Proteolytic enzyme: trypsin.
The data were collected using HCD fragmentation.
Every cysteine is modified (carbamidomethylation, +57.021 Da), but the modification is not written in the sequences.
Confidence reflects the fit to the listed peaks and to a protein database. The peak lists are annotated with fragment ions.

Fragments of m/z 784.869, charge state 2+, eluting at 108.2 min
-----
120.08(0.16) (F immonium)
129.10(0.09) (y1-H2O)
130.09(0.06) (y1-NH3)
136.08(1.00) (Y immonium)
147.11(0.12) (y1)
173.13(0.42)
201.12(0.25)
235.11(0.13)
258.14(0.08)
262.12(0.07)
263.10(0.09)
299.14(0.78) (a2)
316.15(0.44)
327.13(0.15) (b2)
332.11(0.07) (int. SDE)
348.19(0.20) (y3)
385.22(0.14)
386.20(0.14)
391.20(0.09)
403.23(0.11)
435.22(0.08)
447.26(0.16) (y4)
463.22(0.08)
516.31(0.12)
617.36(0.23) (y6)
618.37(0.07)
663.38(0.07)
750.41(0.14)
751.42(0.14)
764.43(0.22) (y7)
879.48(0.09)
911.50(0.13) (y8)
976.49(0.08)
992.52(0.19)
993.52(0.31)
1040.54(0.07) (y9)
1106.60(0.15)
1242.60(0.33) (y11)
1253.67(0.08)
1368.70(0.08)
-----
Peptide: YYSDEFFGLVNSK
Assignment confidence: 99%
Modifications: none
Chemical formula: C74H101N15O23
Calculated monoisotopic mass: 1567.7195 Da
Backbone bonds with an ion: 8 of 12
Measured neutral mass: 1567.723 Da
Order taken from the database: S3-D4, G8-L9, N11-S12